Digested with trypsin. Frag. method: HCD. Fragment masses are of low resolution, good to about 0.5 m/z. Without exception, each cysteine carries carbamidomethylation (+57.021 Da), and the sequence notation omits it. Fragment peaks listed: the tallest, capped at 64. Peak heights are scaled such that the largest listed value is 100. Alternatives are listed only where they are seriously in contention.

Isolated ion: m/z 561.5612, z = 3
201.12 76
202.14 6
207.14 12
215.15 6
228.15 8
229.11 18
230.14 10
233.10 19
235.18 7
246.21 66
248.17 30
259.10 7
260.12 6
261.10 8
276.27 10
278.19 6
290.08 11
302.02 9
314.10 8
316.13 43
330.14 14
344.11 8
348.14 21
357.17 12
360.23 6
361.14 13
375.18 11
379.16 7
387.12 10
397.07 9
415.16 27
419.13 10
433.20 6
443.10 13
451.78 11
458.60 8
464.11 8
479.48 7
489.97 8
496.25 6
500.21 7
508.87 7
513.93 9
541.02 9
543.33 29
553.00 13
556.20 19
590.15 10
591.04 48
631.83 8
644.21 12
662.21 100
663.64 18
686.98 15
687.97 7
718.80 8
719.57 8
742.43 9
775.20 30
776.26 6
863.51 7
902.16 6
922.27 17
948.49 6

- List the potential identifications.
  DLQM(+15.99)YNCWHEDR, probability 99%

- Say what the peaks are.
  - a2, 201.12
- b2, 229.11
- y2, 290.08
- b3, 357.17
- y3, 419.13
- y6++, 451.78
- y7++, 508.87
- y4, 556.20
- y8++, 590.15
- y9++, 663.64
- y10-H2O++, 718.80
- y5, 742.43
- y6, 902.16